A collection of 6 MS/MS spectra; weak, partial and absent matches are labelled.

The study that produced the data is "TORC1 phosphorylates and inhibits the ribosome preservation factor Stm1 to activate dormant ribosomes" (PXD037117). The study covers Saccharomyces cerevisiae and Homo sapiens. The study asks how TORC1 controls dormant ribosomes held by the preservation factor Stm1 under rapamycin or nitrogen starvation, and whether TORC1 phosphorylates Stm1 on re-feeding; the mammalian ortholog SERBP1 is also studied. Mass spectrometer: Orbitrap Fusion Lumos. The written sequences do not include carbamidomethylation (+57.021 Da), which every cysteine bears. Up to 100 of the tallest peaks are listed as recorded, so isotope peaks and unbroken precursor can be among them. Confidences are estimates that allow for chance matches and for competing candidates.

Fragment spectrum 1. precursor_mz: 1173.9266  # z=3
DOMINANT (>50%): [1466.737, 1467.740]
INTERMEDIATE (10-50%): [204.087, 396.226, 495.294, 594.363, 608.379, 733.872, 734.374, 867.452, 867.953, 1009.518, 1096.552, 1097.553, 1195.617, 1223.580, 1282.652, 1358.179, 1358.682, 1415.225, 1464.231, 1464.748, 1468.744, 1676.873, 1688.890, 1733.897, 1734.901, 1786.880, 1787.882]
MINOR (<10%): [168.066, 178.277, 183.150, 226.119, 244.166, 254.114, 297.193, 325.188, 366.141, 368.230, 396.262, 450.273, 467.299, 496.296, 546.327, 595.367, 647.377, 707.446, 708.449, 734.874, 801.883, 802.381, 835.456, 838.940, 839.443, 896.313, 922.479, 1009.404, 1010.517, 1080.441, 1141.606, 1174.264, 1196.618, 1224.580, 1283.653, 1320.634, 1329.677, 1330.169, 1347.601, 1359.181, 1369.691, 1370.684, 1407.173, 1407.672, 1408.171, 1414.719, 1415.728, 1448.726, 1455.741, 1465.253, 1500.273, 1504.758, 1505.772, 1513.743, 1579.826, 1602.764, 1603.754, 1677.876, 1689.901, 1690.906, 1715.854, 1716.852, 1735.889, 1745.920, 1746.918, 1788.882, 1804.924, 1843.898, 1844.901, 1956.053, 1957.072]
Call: VGGPLAVLGPS[Phospho]RSSEDLAGPLPSSVSSSSTTSSKPK (35%) / VGGPLAVLGPSRS[Phospho]SEDLAGPLPSSVSSSSTTSSKPK (30%) / VGGPLAVLGPSRSS[Phospho]EDLAGPLPSSVSSSSTTSSKPK (30%)
The peaks do not settle the modification site.
What each peak is (best match): 226.119 -> int. AGP; 244.166 -> y2; 325.188 -> int. GGPL; 467.299 -> a6; 495.294 -> b6; 496.296 -> b6 M+1; 546.327 -> y5; 594.363 -> b7; 595.367 -> b7 M+1; 647.377 -> y6; 707.446 -> b8; 708.449 -> b8 M+1; 733.872 -> y15 2+; 734.374 -> y15 2+ M+1; 734.874 -> y15 2+ M+2; 801.883 -> b16 2+; 802.381 -> b16 2+ M+1; 835.456 -> y8; 838.940 -> y17 2+; 839.443 -> y17 2+ M+1; 867.452 -> y18 2+; 867.953 -> y18 2+ M+1; 922.479 -> y9; 1009.518 -> y10; 1010.517 -> y10 M+1; 1096.552 -> y11; 1097.553 -> y11 M+1; 1195.617 -> y12; 1196.618 -> y12 M+1; 1282.652 -> y13; 1283.653 -> y13 M+1; 1329.677 -> y27-H3PO4 2+; 1330.169 -> y27-H3PO4 2+ M+1; 1358.179 -> y28-H3PO4 2+; 1358.682 -> y28-H3PO4 2+ M+1; 1359.181 -> y28-H3PO4 2+ M+2; 1369.691 -> y14; 1370.684 -> y14 M+1; 1407.173 -> y28 2+; 1407.672 -> y28 2+ M+1; 1408.171 -> y28 2+ M+2; 1414.719 -> y29-H3PO4 2+; 1415.225 -> y29-H3PO4 2+ M+1; 1415.728 -> y29-H3PO4 2+ M+2; 1448.726 -> y15-H2O; 1466.737 -> y15; 1467.740 -> y15 M+1; 1468.744 -> y15 M+2; 1579.826 -> y16; 1602.764 -> b16; 1603.754 -> b16 M+1; 1676.873 -> y17; 1677.876 -> y17 M+1; 1688.890 -> b18-H3PO4; 1689.901 -> b18-H3PO4 M+1; 1690.906 -> b18-H3PO4 M+2; 1715.854 -> b17; 1716.852 -> b17 M+1; 1733.897 -> y18; 1734.901 -> y18 M+1; 1735.889 -> y18 M+2; 1745.920 -> b19-H3PO4; 1746.918 -> b19-H3PO4 M+1; 1786.880 -> b18; 1787.882 -> b18 M+1; 1788.882 -> b18 M+2; 1804.924 -> y19; 1843.898 -> b19; 1844.901 -> b19 M+1; 1956.053 -> b21-H3PO4; 1957.072 -> b21-H3PO4 M+1

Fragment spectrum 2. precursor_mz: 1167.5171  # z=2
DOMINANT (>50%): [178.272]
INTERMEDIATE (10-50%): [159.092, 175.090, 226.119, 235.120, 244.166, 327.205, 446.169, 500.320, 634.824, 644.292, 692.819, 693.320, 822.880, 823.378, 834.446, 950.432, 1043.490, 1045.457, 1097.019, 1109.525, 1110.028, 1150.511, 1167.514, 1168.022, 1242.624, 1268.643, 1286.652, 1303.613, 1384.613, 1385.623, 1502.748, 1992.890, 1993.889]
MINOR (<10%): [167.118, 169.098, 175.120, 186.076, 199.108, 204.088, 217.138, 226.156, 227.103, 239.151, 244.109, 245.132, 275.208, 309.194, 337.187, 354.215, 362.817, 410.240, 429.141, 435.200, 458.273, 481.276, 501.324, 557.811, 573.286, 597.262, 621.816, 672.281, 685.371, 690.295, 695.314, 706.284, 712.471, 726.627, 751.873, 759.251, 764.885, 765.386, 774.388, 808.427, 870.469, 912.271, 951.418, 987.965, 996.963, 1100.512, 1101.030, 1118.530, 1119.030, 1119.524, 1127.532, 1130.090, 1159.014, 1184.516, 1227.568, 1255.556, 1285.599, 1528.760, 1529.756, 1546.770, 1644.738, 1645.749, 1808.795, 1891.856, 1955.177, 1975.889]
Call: MLWGSDPYPHAEPQQATT[Phospho]PK (98%)
What each peak is: 159.092 -> Imm-W; 217.138 -> a2; 226.156 -> y2-H2O; 244.166 -> y2; 245.132 -> b2; 327.205 -> y3-H3PO4; 435.200 -> int. PHAE; 446.169 -> int. WGSD; 597.262 -> y5; 644.292 -> y11 2+; 672.281 -> b6-H2O; 690.295 -> b6; 692.819 -> b12 2+; 693.320 -> b12 2+ M+1; 695.314 -> int. PYPHAE; 822.880 -> y14 2+; 823.378 -> y14 2+ M+1; 950.432 -> b8; 996.963 -> b18-H3PO4 2+; 1045.457 -> y18 2+; 1118.530 -> precursor-H3PO4 2+; 1119.030 -> precursor-H3PO4 2+ M+1; 1119.524 -> precursor-H3PO4 2+ M+2; 1150.511 -> y10; 1159.014 -> precursor-NH3 2+; 1167.514 -> precursor 2+; 1168.022 -> precursor 2+ M+1; 1184.516 -> b10; 1227.568 -> a11; 1255.556 -> b11; 1286.652 -> y12-H3PO4; 1384.613 -> b12; 1385.623 -> b12 M+1; 1546.770 -> y14-H3PO4; 1644.738 -> y14; 1645.749 -> y14 M+1; 1808.795 -> b16; 1891.856 -> b17-H2O; 1992.890 -> b18-H3PO4; 1993.889 -> b18-H3PO4 M+1

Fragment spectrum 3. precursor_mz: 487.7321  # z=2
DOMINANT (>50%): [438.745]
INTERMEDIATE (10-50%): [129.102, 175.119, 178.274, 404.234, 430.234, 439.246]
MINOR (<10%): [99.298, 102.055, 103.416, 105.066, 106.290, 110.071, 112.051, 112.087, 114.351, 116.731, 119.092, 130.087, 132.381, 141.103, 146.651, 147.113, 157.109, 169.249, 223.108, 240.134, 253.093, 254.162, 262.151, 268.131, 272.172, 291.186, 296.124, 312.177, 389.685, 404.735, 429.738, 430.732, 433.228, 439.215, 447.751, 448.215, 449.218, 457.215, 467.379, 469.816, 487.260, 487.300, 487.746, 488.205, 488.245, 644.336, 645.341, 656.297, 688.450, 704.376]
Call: no confident match

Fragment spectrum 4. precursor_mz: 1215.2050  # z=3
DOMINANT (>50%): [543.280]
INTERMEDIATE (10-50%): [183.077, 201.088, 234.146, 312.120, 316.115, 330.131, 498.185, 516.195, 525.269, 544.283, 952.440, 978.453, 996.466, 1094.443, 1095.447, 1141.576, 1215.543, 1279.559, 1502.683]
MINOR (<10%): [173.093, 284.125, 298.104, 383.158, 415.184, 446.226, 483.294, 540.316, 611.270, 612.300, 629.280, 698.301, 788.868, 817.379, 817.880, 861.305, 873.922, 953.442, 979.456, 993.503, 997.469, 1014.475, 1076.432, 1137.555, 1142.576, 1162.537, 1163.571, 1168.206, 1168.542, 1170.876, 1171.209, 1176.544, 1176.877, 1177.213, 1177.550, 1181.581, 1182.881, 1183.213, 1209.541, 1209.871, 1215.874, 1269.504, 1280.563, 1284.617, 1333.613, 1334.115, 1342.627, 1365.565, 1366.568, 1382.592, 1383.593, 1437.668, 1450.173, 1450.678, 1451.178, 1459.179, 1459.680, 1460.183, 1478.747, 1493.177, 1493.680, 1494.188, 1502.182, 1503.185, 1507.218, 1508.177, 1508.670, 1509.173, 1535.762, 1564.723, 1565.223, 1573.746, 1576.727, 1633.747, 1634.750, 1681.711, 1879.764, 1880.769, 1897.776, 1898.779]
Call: EAEADLSFDSYHSTQTDLGPSLGKPGETS[Phospho]PPDSK (95%)
What each peak is: 173.093 -> a2; 183.077 -> b2-H2O; 201.088 -> b2; 234.146 -> y2; 284.125 -> int. PGE; 298.104 -> int. EAD-H2O; 312.120 -> b3-H2O; 316.115 -> int. EAD; 330.131 -> b3; 383.158 -> b4-H2O; 446.226 -> y4; 483.294 -> int. PSLGK; 498.185 -> b5-H2O; 516.195 -> b5; 525.269 -> y5-H2O; 543.280 -> y5; 544.283 -> y5 M+1; 611.270 -> b6-H2O; 612.300 -> y6-H3PO4; 629.280 -> b6; 698.301 -> b7-H2O; 788.868 -> y15 2+; 817.379 -> y16 2+; 817.880 -> y16 2+ M+1; 873.922 -> y17 2+; 996.466 -> y10-H3PO4; 997.469 -> y10-H3PO4 M+1; 1076.432 -> y10-H2O; 1094.443 -> y10; 1095.447 -> y10 M+1; 1181.581 -> y12-H3PO4; 1209.541 -> precursor-NH3 3+; 1209.871 -> precursor-NH3 3+ M+1; 1279.559 -> y12; 1280.563 -> y12 M+1; 1284.617 -> y25-H3PO4 2+; 1333.613 -> y25 2+; 1334.115 -> y25 2+ M+1; 1365.565 -> b12; 1366.568 -> b12 M+1; 1478.747 -> y15-H3PO4; 1502.182 -> b29-H3PO4 2+; 1502.683 -> b29-H3PO4 2+ M+1; 1503.185 -> b29-H3PO4 2+ M+2; 1508.177 -> y28 2+; 1508.670 -> y28 2+ M+1; 1509.173 -> y28 2+ M+2; 1535.762 -> y16-H3PO4; 1564.723 -> y29 2+; 1565.223 -> y29 2+ M+1; 1576.727 -> y15; 1633.747 -> y16; 1634.750 -> y16 M+1; 1681.711 -> b15; 1879.764 -> b17-H2O; 1880.769 -> b17-H2O M+1; 1897.776 -> b17; 1898.779 -> b17 M+1

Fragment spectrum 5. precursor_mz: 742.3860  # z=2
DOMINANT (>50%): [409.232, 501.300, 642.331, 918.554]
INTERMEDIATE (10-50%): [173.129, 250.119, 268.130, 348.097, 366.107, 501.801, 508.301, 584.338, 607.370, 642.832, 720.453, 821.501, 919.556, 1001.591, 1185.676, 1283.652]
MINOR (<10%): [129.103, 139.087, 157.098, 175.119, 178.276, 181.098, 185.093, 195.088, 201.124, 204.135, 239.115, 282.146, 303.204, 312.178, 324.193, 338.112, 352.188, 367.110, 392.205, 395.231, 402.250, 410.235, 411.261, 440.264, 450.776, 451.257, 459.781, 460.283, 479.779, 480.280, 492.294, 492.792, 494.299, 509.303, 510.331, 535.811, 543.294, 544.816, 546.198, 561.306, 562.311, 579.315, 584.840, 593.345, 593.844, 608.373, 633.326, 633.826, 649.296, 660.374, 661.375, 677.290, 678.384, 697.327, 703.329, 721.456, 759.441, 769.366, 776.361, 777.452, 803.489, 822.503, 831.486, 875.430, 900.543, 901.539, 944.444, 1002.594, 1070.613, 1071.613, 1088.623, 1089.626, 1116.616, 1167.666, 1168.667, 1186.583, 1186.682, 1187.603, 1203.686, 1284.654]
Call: TVPST[Phospho]PTLVVPHR (98%)
What each peak is: 157.098 -> int. PS-CO; 173.129 -> a2; 175.119 -> y1; 185.093 -> int. PS; 201.124 -> b2; 312.178 -> y2; 348.097 -> int. PST[Phospho]-H2O; 366.107 -> int. PST[Phospho]; 367.110 -> int. PST[Phospho] M+1; 392.205 -> y3-NH3; 402.250 -> y7-H2O 2+; 409.232 -> y3; 410.235 -> y3 M+1; 411.261 -> int. PTLV; 450.776 -> y8-H2O 2+; 459.781 -> y8 2+; 460.283 -> y8 2+ M+1; 501.300 -> y9-H3PO4 2+; 501.801 -> y9-H3PO4 2+ M+1; 508.301 -> y4; 509.303 -> y4 M+1; 510.331 -> int. PTLVV; 544.816 -> y10-H3PO4 2+; 593.345 -> y11-H3PO4 2+; 593.844 -> y11-H3PO4 2+ M+1; 607.370 -> y5; 608.373 -> y5 M+1; 633.326 -> y11-H2O 2+; 633.826 -> y11-H2O 2+ M+1; 642.331 -> y11 2+; 642.832 -> y11 2+ M+1; 677.290 -> int. PST[Phospho]PTL; 720.453 -> y6; 721.456 -> y6 M+1; 803.489 -> y7-H2O; 821.501 -> y7; 822.503 -> y7 M+1; 900.543 -> y8-H2O; 901.539 -> y8-H2O M+1; 918.554 -> y8; 919.556 -> y8 M+1; 1001.591 -> y9-H3PO4; 1002.594 -> y9-H3PO4 M+1; 1088.623 -> y10-H3PO4; 1089.626 -> y10-H3PO4 M+1; 1185.676 -> y11-H3PO4; 1186.682 -> y11-H3PO4 M+1; 1283.652 -> y11; 1284.654 -> y11 M+1

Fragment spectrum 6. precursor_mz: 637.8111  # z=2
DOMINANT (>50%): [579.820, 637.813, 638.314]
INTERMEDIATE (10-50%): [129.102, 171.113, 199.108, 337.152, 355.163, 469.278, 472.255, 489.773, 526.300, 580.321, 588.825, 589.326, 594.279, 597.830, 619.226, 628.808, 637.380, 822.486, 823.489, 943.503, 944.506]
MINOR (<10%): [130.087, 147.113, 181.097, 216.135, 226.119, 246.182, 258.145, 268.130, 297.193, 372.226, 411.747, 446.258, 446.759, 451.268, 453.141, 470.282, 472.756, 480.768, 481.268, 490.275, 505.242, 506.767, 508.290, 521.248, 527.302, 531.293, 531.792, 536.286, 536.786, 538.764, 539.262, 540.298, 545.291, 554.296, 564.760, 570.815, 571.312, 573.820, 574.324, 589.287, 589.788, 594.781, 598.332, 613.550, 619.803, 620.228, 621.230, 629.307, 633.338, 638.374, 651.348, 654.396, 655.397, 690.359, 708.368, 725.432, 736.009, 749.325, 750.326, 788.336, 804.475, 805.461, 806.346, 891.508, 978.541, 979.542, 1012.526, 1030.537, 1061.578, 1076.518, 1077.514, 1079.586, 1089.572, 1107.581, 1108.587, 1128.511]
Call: PTSS[Phospho]PAKGPPQK (99%)
What each peak is: 129.102 -> y1-H2O; 130.087 -> y1-NH3; 147.113 -> y1; 171.113 -> a2; 181.097 -> b2-H2O; 199.108 -> b2; 226.119 -> int. PQ; 258.145 -> a3; 268.130 -> b3-H2O; 297.193 -> int. PAK; 355.163 -> b4-H3PO4; 372.226 -> y3; 411.747 -> y8 2+; 446.258 -> y9-H3PO4 2+; 446.759 -> y9-H3PO4 2+ M+1; 451.268 -> y4-H2O; 453.141 -> b4; 469.278 -> y4; 470.282 -> y4 M+1; 489.773 -> y10-H3PO4 2+; 490.275 -> y10-H3PO4 2+ M+1; 526.300 -> y5; 527.302 -> y5 M+1; 538.764 -> y10 2+; 539.262 -> y10 2+ M+1; 540.298 -> y11-H3PO4 2+; 564.760 -> b11 2+; 588.825 -> precursor-H3PO4 2+; 589.287 -> y11 2+; 589.326 -> precursor-H3PO4 2+ M+1; 589.788 -> y11 2+ M+1; 628.808 -> precursor-H2O 2+; 629.307 -> precursor-H2O 2+ M+1; 637.813 -> precursor 2+; 638.314 -> precursor 2+ M+1; 651.348 -> b7-H3PO4; 654.396 -> y6; 655.397 -> y6 M+1; 708.368 -> b8-H3PO4; 725.432 -> y7; 749.325 -> b7; 750.326 -> b7 M+1; 788.336 -> b8-H2O; 805.461 -> y8-NH3; 806.346 -> b8; 822.486 -> y8; 823.489 -> y8 M+1; 891.508 -> y9-H3PO4; 978.541 -> y10-H3PO4; 979.542 -> y10-H3PO4 M+1; 1030.537 -> b11-H3PO4; 1076.518 -> y10; 1077.514 -> y10 M+1; 1079.586 -> y11-H3PO4; 1128.511 -> b11